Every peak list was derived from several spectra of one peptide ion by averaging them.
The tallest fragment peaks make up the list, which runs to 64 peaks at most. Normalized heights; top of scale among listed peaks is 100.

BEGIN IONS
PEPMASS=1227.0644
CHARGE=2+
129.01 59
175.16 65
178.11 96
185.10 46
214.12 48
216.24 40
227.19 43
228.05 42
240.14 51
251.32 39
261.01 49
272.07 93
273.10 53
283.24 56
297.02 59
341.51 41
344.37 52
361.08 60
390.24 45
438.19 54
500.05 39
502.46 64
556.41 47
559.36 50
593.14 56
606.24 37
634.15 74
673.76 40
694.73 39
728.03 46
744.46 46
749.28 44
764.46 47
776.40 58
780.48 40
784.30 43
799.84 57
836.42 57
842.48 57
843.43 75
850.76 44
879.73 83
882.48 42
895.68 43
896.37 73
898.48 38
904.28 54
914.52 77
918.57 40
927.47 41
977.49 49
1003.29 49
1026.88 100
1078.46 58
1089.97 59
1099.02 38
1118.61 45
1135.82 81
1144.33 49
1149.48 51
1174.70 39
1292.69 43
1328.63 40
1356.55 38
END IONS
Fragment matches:
  261.01 y2 +NK
  390.24 y3 +E
  843.43 y7
  914.52 y8 +A
  1118.61 y10 +GF
  764.46 b7
  977.49 b9 +NV
  1149.48 b11 +GD
  129.01 y1-18
Proposed sequence: KYGQDATNVGDEGGFAPNIQ(deam)ENK
Chance of being right: 0.50
Runners-up: KYGQDATNVGDEGGFAPN(deam)IQENK 0.25; KYGQ(deam)DATNVGDEGGFAPNIQENK 0.05

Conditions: The sample analysed here came from Zea mays. Fragment ions were generated by HCD. Fragment masses are of low resolution, good to about 0.5 m/z.